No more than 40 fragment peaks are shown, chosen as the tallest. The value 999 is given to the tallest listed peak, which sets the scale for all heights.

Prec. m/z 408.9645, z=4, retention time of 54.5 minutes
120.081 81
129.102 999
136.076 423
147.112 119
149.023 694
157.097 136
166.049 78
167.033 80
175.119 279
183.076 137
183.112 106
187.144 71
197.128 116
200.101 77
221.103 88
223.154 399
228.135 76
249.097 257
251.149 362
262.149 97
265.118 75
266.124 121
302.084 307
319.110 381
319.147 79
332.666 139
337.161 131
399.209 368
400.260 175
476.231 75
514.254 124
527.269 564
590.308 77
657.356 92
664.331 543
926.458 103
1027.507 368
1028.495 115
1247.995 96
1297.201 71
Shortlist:
- (carb)-LAQHITYVHQHSR	99%
Intensity explained: 62%
Backbone bonds with an ion: 9 of 12
Protein match: DNA replication licensing factor MCM7 (MCM7, P33993)
Protein positions: 533-545
Observed mass: 1631.829 Da
Order not fixed by the main ion series: Q3-I5, Y7-V8
Assignments:
129.102 a1
136.076 imm Y
157.097 b1
175.119 y1
200.101 internal AQ
223.154 internal HI-28
228.135 b2
251.149 internal HI
262.149 y2
265.118 internal TY
266.124 internal QH
332.666 y5(2+)
337.161 internal AQH
399.209 y3
514.254 y8(2+)
527.269 y4
664.331 y5
926.458 y7
1027.507 y8

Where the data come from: Material from Homo sapiens was analysed. Sample details: material: cultured cells; fraction: HILIC fraction 11. Proteolytic enzyme: trypsin. Fragmentation = HCD.